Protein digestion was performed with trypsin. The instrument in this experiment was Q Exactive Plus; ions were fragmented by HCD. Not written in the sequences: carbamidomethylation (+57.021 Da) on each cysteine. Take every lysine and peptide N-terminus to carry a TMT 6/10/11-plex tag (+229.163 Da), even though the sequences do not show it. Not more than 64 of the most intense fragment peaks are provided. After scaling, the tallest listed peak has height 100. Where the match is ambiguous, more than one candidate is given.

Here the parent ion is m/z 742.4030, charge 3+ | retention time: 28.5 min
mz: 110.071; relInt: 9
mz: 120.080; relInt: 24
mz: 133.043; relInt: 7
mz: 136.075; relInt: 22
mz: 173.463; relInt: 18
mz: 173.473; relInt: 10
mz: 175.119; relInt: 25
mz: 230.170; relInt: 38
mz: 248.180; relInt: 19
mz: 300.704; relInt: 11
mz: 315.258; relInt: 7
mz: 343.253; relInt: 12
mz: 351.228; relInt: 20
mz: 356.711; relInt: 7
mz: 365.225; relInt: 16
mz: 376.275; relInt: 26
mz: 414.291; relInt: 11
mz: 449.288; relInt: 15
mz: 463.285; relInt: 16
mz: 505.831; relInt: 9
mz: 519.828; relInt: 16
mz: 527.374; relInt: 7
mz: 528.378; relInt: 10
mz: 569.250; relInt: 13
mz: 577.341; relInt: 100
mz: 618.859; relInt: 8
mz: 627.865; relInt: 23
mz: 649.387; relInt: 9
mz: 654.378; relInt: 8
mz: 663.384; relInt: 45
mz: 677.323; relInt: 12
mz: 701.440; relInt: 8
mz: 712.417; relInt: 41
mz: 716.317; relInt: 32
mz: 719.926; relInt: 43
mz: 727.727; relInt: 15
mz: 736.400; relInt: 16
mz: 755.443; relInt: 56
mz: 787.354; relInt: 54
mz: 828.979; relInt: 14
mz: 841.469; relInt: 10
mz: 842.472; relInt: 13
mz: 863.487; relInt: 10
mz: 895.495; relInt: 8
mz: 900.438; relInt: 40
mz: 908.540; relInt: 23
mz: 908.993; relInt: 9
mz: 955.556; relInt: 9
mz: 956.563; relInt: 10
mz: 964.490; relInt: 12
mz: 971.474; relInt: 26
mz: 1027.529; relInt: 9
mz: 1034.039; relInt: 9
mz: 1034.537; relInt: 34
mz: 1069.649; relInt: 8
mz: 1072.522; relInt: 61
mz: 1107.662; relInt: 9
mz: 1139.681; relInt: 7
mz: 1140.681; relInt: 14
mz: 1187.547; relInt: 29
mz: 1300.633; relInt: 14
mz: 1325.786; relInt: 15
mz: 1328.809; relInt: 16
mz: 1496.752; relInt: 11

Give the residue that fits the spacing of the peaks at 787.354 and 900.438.
Gap of 113.084 observed, consistent with residue mass 113.084 for leucine or isoleucine (L/I).

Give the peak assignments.
- 577.341: b8^2+
- 1072.522: y9
- 755.443: b12^2+
- 787.354: y6
- 663.384: b10^2+
- 719.926: b11^2+
- 712.417: b4-NH3
- 900.438: y7
- 230.170: intact tag
- 716.317: y5
- 1187.547: y10
- 971.474: y8
- 175.119: y1
- 120.080: imm. F
- 627.865: b9^2+
- 908.540: b6-NH3
- 136.075: imm. Y
- 519.828: b7^2+
- 365.225: b4^2+
- 736.400: prec-H2O^3+
- 463.285: b6^2+
- 1300.633: y11
- 828.979: b13^2+
- 569.250: y4
- 300.704: b3^2+
- 1496.752: y13
- 908.993: b14^2+
- 618.859: b9-H2O^2+
- 654.378: b10-H2O^2+
- 133.043: imm. C(cam)
- 356.711: b4-NH3^2+

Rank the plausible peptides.
TLREPVIDTALAFCYAR (prob. 98%)

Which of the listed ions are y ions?
y1, y4, y5, y6, y7, y8, y9, y10, y11 and y13.

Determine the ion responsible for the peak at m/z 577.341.
m/z 577.341 represents b8^2+, namely the first 8 residues (TLREPVID), charge 2+.

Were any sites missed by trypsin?
The peptide has 1, after R3.

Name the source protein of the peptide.
Clathrin heavy chain (CTHT_0072960, G0SHQ1, Chaetomium thermophilum), residues 1171 to 1187.